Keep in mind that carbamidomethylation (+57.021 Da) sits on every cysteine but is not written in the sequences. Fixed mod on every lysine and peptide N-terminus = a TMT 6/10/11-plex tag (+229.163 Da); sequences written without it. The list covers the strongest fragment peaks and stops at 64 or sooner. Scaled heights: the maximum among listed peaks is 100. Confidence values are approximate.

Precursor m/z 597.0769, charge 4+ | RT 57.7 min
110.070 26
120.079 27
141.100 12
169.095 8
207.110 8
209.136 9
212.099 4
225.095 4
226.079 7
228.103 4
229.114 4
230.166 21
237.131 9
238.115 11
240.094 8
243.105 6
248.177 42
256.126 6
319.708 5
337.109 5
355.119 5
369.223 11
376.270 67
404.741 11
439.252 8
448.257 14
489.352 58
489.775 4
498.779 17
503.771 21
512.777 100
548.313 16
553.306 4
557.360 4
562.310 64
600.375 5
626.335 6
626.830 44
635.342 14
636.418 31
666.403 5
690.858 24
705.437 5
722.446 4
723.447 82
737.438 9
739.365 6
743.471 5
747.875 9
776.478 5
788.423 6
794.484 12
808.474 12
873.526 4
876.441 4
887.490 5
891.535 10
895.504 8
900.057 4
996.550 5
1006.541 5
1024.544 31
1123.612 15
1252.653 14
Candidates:
1) HVSIAASEVEQNPASFLK - almost certain
Cleavages seen: 14 of 17
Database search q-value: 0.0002
Protein match: Metabotropic glycine receptor (Gpr158, Q8C419)
Species: Mus musculus
Residues the ladder does not order: H1-I4
Peak annotations: 110.070 Imm-H | 120.079 Imm-F | 141.100 int(PA-CO) | 169.095 int(PA) | 212.099 int(NP) | 229.114 int(EV) | 230.166 whole tag | 238.115 int(PAS-H2O) | 243.105 int(QN) | 256.126 int(PAS) | 369.223 b5²⁺ | 376.270 y1 | 404.741 b6²⁺ | 439.252 b7-H2O²⁺ | 448.257 b7²⁺ | 489.352 y2 | 503.771 b8-H2O²⁺ | 512.777 b8²⁺ | 553.306 b9-H2O²⁺ | 562.310 b9²⁺ | 626.830 b10²⁺ | 636.418 y3 | 666.403 b4 | 690.858 b11²⁺ | 705.437 y4-H2O | 723.447 y4 | 737.438 b5 | 739.365 b12-NH3²⁺ | 747.875 b12²⁺ | 776.478 y5-H2O | 794.484 y5 | 808.474 b6 | 873.526 y6-H2O | 891.535 y6 | 895.504 b7 | 996.550 a8 | 1006.541 b8-H2O | 1024.544 b8 | 1123.612 b9 | 1252.653 b10

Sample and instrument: Taxonomy: Mus musculus. Sample conditions: run type: fraction series; material: striatum; mixed conditions: vehicle + L-dopa and sitagliptin + L-dopa; fraction: fraction 07. Cleaved with trypsin. Peptides were fragmented with HCD and the spectra were recorded on Orbitrap Exploris 240.